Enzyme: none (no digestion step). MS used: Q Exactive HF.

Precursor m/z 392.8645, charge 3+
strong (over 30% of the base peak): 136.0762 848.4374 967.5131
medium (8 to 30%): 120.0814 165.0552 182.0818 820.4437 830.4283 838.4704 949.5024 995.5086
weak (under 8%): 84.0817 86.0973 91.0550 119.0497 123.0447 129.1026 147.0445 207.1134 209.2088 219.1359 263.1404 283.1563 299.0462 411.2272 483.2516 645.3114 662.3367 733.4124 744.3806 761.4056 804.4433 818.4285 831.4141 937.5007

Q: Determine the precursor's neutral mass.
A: With 1.00728 as the proton mass, (m/z − 1.00728) × 3 = 1175.572 Da.

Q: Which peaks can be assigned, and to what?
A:
| m/z | ion |
|---|---|
| 120.08 | Imm-F |
| 136.08 | Imm-Y |
| 182.08 | y1 |
| 645.31 | b5-NH3 |
| 662.34 | b5 |
| 733.41 | a6 |
| 744.38 | b6-NH3 |
| 761.41 | b6 |
| 820.44 | a7 |
| 830.43 | b7-H2O |
| 831.41 | b7-NH3 |
| 848.44 | b7 |
| 967.51 | a8 |
| 995.51 | b8 |

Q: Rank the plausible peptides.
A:
  ERYRGVSFY, very high, 99%

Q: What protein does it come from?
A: Unconventional myosin-Ic (MYO1C, O00159), residues 102 to 110.

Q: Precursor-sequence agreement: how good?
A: We calculate m/z 392.8647, so the error is -0.6 ppm.